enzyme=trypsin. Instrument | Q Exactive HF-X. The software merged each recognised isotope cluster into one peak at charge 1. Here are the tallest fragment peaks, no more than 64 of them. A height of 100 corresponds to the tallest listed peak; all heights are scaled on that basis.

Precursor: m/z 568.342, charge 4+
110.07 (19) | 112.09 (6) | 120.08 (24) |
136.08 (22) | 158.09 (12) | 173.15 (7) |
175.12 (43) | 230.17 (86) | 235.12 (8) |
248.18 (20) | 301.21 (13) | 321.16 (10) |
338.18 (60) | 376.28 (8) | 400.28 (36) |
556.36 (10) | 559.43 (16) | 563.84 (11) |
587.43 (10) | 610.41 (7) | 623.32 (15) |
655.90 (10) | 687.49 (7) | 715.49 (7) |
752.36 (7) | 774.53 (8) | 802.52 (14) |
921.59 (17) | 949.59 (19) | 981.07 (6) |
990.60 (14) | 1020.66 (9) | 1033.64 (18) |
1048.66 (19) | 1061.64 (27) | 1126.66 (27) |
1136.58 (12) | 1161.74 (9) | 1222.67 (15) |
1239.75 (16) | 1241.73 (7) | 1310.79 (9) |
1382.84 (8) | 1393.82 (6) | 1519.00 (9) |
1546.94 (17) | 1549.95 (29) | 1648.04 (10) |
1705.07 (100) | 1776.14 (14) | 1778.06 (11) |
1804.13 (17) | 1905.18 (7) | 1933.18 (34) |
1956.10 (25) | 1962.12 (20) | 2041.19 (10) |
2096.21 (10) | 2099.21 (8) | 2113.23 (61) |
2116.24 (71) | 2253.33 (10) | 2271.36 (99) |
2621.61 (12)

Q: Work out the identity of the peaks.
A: 175.12: y1+ +R | 338.18: y2+ +Y | 623.32: y5+ +GVE | 752.36: y6+ +E | 587.43: b1+ +[+229.1629]-K[+229.1629] | 715.49: b2+ +Q | 802.52: b3+ +S | 949.59: b4+ +F | 1048.66: b5+ +V | 1161.74: b6+ +L | 1519.00: b7+ +K[+229.1629] | 1648.04: b8+ +E | 1705.07: b9+ +G | 1804.13: b10+ +V | 1933.18: b11+ +E | 158.09: y1-NH3+ | 321.16: y2-NH3+ | 559.43: a1+ | 687.49: a2+ | 774.53: a3+ | 921.59: a4+ | 1020.66: a5+ | 1776.14: a10+ | 1905.18: a11+ | 563.84: parent-H2O++++ | 112.09: imm. R-NH3 | 120.08: imm. F | 136.08: imm. Y | 230.17: cleaved tag

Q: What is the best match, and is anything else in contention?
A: [+229.1629]-K[+229.1629]QSFVLK[+229.1629]EGVEYR 99%

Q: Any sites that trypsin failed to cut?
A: Cleavage did not occur after K1 and K7; the total is 2.

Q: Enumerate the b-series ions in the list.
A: b1, b2, b3, b4, b5, b6, b7, b8, b9, b10 and b11.

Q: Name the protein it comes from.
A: Rho GDP-dissociation inhibitor 1 (ARHGDIA, P52565), residues 99 to 111.

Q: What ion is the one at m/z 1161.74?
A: Identity of m/z 1161.74: b6+ - the first 6 residues (KQSFVL), charge 1+.